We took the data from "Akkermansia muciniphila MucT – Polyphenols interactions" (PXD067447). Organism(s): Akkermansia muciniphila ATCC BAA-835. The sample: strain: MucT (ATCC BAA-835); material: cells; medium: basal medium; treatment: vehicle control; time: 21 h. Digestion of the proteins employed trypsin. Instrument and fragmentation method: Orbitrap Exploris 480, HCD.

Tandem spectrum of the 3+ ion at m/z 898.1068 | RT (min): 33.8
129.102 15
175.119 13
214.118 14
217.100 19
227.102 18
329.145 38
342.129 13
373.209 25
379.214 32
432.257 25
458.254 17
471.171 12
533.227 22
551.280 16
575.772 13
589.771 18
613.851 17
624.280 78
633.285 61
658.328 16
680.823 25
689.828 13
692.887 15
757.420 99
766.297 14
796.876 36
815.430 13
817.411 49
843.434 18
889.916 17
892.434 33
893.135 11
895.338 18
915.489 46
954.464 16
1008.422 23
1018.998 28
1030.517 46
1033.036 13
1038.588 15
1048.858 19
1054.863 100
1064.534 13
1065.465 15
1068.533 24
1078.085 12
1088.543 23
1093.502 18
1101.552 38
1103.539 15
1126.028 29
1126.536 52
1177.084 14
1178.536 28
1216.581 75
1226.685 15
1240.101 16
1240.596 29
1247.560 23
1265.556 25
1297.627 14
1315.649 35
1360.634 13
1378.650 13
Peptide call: VNDLDVEYDRPIAVGGFEVGC(+71.04)PEK, probability 0.35
Precursor neutral mass: 2691.299 Da
Peak assignments: y1-H2O+ at 129.102, b2+ at 214.118, b3+ at 329.145, y3+ at 373.209, y15++ at 815.430, precursor-NH3+++ at 892.434, y17++ at 954.464, y18++ at 1018.998, b20-H2O++ at 1064.534, y19++ at 1068.533, y10+ at 1093.502, y20++ at 1126.028, y20++ M+1 at 1126.536, y22++ at 1240.101, y22++ M+1 at 1240.596